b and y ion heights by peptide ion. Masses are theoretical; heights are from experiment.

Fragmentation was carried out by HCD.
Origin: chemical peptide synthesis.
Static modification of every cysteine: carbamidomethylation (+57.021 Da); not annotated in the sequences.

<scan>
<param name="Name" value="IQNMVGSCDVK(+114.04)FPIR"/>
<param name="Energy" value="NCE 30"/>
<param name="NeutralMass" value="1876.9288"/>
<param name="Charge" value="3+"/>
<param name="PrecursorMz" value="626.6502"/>
<ms2>
<ion mz="175.1190" intensity="25" annotation="y1"/>
<ion mz="242.1499" intensity="70" annotation="b2"/>
<ion mz="266.6657" intensity="2" annotation="y4++"/>
<ion mz="288.2030" intensity="5" annotation="y2"/>
<ion mz="356.1928" intensity="33" annotation="b3"/>
<ion mz="385.2558" intensity="92" annotation="y3"/>
<ion mz="387.7347" intensity="13" annotation="y5++"/>
<ion mz="437.2689" intensity="8" annotation="y6++"/>
<ion mz="487.2333" intensity="10" annotation="b4"/>
<ion mz="532.3242" intensity="100" annotation="y4"/>
<ion mz="574.7977" intensity="17" annotation="y8++"/>
<ion mz="586.3018" intensity="8" annotation="b5"/>
<ion mz="618.3137" intensity="13" annotation="y9++"/>
<ion mz="643.3232" intensity="4" annotation="b6"/>
<ion mz="646.8244" intensity="42" annotation="y10++"/>
<ion mz="696.3586" intensity="49" annotation="y11++"/>
<ion mz="761.8789" intensity="23" annotation="y12++"/>
<ion mz="774.4621" intensity="85" annotation="y5"/>
<ion mz="818.9003" intensity="24" annotation="y13++"/>
<ion mz="873.5305" intensity="29" annotation="y6"/>
<ion mz="882.9296" intensity="6" annotation="y14++"/>
<ion mz="988.5574" intensity="33" annotation="y7"/>
<ion mz="1005.4128" intensity="5" annotation="b9"/>
<ion mz="1148.5881" intensity="18" annotation="y8"/>
<ion mz="1235.6201" intensity="15" annotation="y9"/>
<ion mz="1292.6416" intensity="67" annotation="y10"/>
<ion mz="1391.7100" intensity="15" annotation="y11"/>
</ms2>
</scan>

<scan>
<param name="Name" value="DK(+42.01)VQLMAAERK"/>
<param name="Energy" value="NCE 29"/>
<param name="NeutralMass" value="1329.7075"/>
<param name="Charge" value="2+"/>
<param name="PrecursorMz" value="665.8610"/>
<ms2>
<ion mz="147.1128" intensity="5" annotation="y1"/>
<ion mz="286.1397" intensity="100" annotation="b2"/>
<ion mz="303.2139" intensity="10" annotation="y2"/>
<ion mz="385.2082" intensity="42" annotation="b3"/>
<ion mz="432.2565" intensity="6" annotation="y3"/>
<ion mz="473.7606" intensity="4" annotation="y8++"/>
<ion mz="503.2936" intensity="16" annotation="y4"/>
<ion mz="513.2667" intensity="13" annotation="b4"/>
<ion mz="523.2948" intensity="17" annotation="y9++"/>
<ion mz="574.3307" intensity="33" annotation="y5"/>
<ion mz="608.3475" intensity="21" annotation="y10++"/>
<ion mz="626.3508" intensity="16" annotation="b5"/>
<ion mz="705.3712" intensity="54" annotation="y6"/>
<ion mz="757.3913" intensity="4" annotation="b6"/>
<ion mz="818.4553" intensity="51" annotation="y7"/>
<ion mz="828.4284" intensity="2" annotation="b7"/>
<ion mz="899.4655" intensity="3" annotation="b8"/>
<ion mz="946.5139" intensity="87" annotation="y8"/>
<ion mz="1045.5823" intensity="54" annotation="y9"/>
<ion mz="1184.6093" intensity="3" annotation="b10"/>
</ms2>
</scan>

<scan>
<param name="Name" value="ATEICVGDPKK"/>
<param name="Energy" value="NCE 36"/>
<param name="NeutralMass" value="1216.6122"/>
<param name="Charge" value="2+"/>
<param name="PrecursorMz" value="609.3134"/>
<ms2>
<ion mz="147.1128" intensity="9" annotation="y1"/>
<ion mz="173.0921" intensity="15" annotation="b2"/>
<ion mz="275.2078" intensity="8" annotation="y2"/>
<ion mz="302.1347" intensity="15" annotation="b3"/>
<ion mz="372.2605" intensity="100" annotation="y3"/>
<ion mz="402.2076" intensity="3" annotation="y7++"/>
<ion mz="415.2187" intensity="3" annotation="b4"/>
<ion mz="458.7497" intensity="3" annotation="y8++"/>
<ion mz="487.2875" intensity="3" annotation="y4"/>
<ion mz="544.3090" intensity="18" annotation="y5"/>
<ion mz="643.3774" intensity="18" annotation="y6"/>
<ion mz="803.4080" intensity="41" annotation="y7"/>
<ion mz="916.4921" intensity="23" annotation="y8"/>
<ion mz="1045.5347" intensity="12" annotation="y9"/>
</ms2>
</scan>